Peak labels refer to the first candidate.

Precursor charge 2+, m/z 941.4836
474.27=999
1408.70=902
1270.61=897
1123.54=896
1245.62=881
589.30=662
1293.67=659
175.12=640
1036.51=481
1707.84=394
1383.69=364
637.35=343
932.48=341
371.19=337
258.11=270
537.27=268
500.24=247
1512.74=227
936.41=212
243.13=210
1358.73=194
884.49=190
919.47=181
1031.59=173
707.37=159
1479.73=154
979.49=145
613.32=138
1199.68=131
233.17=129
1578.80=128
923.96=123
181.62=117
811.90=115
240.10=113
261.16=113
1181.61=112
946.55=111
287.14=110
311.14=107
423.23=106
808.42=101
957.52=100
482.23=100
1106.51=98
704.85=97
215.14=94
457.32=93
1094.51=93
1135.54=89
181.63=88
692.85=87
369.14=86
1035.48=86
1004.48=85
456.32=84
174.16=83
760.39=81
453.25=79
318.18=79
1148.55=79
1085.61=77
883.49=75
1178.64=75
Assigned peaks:
m/z 175.12: y1
m/z 474.27: y4
m/z 589.30: y5
m/z 936.41: y8
m/z 1035.48: y9
m/z 1245.62: y11
m/z 261.16: b2
m/z 318.18: b3
m/z 637.35: b5
m/z 946.55: b8
m/z 1178.64: b10
m/z 1293.67: b11
m/z 1408.70: b12
m/z 704.85: b12++
m/z 1479.73: b13
m/z 1578.80: b14
m/z 1707.84: b15
m/z 287.14: y2-NH3
m/z 692.85: y12-NH3++
m/z 233.17: a2
m/z 932.48: precursor-H2O++
Shortlist:
* LFGYRPLVTMDDAVER (0.99)
Mods: none
Formula: C84H132N22O25S
Share of listed intensity explained: 48%
Order taken from the database: L1-F2, Y4-R5, P6-L7, T9-M10
Likely co-fragmented peptide: LEQELFSGGNTGINFEK (2+, m/z 941.97): b2 243.13, b3 371.19, y3 423.23, b4 500.24, y4 537.27, b5 613.32, y6 707.37, b6 760.39, y7 808.42, y9 979.49, y10 1036.51, y11 1123.54, y12 1270.61, y13 1383.69, y14 1512.74

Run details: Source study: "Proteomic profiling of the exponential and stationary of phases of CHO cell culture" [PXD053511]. The sample analysed here came from Cricetulus griseus. Sample conditions: strain: CHO-K1GS (non-antibody producing); material: cell pellet; medium: CD FortiCHO with 4 mM L-glutamine; treatment: cycloheximide before harvest; dose: 100 µg/ml for 5 min; time: 96 h (exponential phase). Enzyme: trypsin. Tandem mass spectra were obtained on Orbitrap Eclipse by means of HCD fragmentation.